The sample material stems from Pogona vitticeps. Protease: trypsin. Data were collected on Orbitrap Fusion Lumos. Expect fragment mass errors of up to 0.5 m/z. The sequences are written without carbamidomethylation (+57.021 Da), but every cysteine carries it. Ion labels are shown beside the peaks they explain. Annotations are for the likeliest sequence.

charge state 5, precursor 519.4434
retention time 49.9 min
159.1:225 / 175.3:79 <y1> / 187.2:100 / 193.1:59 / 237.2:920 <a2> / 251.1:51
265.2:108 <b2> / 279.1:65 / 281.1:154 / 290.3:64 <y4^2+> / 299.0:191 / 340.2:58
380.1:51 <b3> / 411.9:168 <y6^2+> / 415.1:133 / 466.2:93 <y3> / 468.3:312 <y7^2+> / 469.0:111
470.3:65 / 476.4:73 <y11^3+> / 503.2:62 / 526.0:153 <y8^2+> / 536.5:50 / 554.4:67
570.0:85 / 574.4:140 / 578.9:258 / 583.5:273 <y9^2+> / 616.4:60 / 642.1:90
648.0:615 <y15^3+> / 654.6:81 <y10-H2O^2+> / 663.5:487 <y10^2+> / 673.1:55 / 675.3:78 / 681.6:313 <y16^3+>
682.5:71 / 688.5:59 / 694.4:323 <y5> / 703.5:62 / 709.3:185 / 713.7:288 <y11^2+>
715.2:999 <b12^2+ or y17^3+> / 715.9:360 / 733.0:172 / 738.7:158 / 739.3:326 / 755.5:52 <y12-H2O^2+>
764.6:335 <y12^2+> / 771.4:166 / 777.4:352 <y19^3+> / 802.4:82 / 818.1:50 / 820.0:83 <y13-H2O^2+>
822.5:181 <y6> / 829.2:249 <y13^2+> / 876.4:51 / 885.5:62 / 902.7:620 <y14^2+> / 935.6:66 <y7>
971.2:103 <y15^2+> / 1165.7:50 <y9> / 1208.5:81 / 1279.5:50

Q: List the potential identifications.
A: TYDATTHFETTCDDIKDIYKR (99%)

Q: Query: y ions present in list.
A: y1, y3, y4, y5, y6, y7, y8, y9, y10, y11, y12, y13, y14, y15, y16 and y19.

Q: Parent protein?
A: Rab GDP dissociation inhibitor (GDI2, A0ABM5GLL2), residues 519 to 539.

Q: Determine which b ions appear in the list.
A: b2 and b3.